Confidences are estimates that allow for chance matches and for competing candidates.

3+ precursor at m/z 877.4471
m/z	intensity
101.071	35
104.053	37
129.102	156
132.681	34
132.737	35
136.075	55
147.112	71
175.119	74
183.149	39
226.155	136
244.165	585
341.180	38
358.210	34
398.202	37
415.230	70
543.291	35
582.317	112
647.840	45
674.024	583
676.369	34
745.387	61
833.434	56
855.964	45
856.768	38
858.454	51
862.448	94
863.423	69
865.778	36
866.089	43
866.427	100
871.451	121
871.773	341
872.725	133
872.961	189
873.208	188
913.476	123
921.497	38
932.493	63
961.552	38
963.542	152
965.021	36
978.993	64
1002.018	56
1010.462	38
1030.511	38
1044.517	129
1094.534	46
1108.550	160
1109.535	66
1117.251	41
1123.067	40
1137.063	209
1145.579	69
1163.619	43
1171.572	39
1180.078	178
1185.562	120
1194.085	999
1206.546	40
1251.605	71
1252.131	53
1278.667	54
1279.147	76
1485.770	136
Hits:
1. KTFRESVLMAMIFRDMMQGNPK [90%]
Theoretical neutral mass: 2629.3001 Da | Precursor mass error: +7.4 ppm | Protein: L-fucose isomerase (fucI, B2UN39) | Species: Akkermansia muciniphila | Neutral mass: 2629.319 Da | Residues whose order the peaks leave open: T2-L8, M9-A10, I12-R14
Identified fragments: immonium Q = 101.07; immonium M = 104.05; y1-H2O = 129.10; y1 = 147.11; y2-H2O = 226.16; y2 = 244.17; y3-NH3 = 341.18; y3 = 358.21; y4-NH3 = 398.20; y4 = 415.23; y5 = 543.29; b10²⁺ = 582.32; b11²⁺ = 647.84; b14²⁺ = 855.96; precursor-H2O³⁺ = 871.45; precursor-NH3³⁺ = 871.77; b15²⁺ = 913.48; b8 = 961.55; b16²⁺ = 978.99; b17²⁺ = 1044.52; b18²⁺ = 1108.55; b19²⁺ = 1137.06; b10 = 1163.62; b20-NH3²⁺ = 1185.56; b20²⁺ = 1194.09; y10-NH3 = 1206.55; y21²⁺ = 1251.61

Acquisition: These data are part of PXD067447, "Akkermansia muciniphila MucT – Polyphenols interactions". The sample originates from Akkermansia muciniphila ATCC BAA-835. Experimental condition: strain: MucT (ATCC BAA-835); material: cells; medium: basal medium; treatment: vehicle control; time: 12 h. Proteolysis: trypsin. Peptides were fragmented with HCD and the spectra were recorded on Orbitrap Exploris 480.